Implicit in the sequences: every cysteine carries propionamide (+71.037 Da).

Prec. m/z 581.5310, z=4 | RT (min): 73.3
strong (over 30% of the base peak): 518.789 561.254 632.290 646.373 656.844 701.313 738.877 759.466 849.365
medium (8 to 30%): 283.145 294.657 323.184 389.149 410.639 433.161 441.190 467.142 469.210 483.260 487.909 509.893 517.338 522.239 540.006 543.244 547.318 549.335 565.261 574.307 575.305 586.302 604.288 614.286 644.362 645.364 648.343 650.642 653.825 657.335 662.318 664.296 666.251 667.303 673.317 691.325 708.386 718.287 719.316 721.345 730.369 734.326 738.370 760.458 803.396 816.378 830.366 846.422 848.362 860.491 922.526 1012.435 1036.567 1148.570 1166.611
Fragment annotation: 517.338 -> y4 | 646.373 -> y5 | 759.466 -> y6 | 922.526 -> y7 | 1036.567 -> y8 | 518.789 -> y8++ | 656.844 -> y10++ | 738.370 -> y11++ | 846.422 -> y13++ | 561.254 -> b5 | 632.290 -> b6 | 719.316 -> b7 | 848.362 -> b8 | 1148.570 -> y9-NH3 | 574.307 -> y9-H2O++ | 543.244 -> b5-H2O | 614.286 -> b6-H2O | 701.313 -> b7-H2O | 830.366 -> b8-H2O | 691.325 -> a7 | 433.161 -> int. TSED | 738.877 -> y11++ iso1 | 849.365 -> b8 iso1
Peptide: KTSEDASEYFENYIEELKK (prob. 0.99)
Modifications: none; Calculated monoisotopic mass: 2322.0903 Da; Precursor error: +2.0 ppm; Share of listed intensity explained: 60%; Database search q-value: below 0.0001; Protein match: Protein mono-ADP-ribosyltransferase PARP4 (PARP4, Q9UKK3); Species: Homo sapiens; Order not fixed by the main ion series: K1-D5, F10-E11, E16-K19

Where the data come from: This sample is of Homo sapiens origin. Sample conditions: material: cerebral cortex; clinical group: Alzheimer disease; extract: sarkosyl-insoluble fraction. Digested with trypsin. Data were collected on timsTOF Pro.